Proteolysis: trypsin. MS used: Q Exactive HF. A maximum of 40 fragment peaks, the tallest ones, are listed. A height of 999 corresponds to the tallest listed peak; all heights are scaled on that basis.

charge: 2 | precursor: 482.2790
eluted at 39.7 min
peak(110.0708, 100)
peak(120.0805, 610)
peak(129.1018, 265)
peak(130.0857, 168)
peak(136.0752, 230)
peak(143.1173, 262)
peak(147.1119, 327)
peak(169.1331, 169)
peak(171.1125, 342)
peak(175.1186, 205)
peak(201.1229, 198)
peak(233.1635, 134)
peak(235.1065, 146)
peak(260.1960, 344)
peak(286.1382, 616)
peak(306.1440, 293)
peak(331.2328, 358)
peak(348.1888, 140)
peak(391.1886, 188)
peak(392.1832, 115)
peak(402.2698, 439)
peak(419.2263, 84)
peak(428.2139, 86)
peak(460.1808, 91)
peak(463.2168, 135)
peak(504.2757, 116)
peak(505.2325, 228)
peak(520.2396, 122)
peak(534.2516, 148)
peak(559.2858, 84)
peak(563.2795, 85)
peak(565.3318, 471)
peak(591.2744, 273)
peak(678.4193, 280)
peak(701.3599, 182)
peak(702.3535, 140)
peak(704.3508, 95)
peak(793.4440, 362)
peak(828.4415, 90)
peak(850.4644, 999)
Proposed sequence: LGDLYAALK
Certainty: 99%
PTMs: none
Error: -0.2 ppm
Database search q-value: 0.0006
Neutral mass: 962.543 Da
Residues the ladder does not order: none
Fragment ions:
* 850.46 = y8
* 286.14 = b3
* 565.33 = y5
* 402.27 = y4
* 793.44 = y7
* 331.23 = y3
* 260.20 = y2
* 171.11 = b2
* 147.11 = y1
* 306.14 = internal-YAA
* 678.42 = y6
* 129.10 = y1-H2O
* 143.12 = a2
* 136.08 = imm(Y)
* 130.09 = y1-NH3
* 235.11 = internal-YA
* 348.19 = internal-LYA
* 463.22 = internal-DLYA
* 392.18 = internal-DLY
* 419.23 = internal-LYAA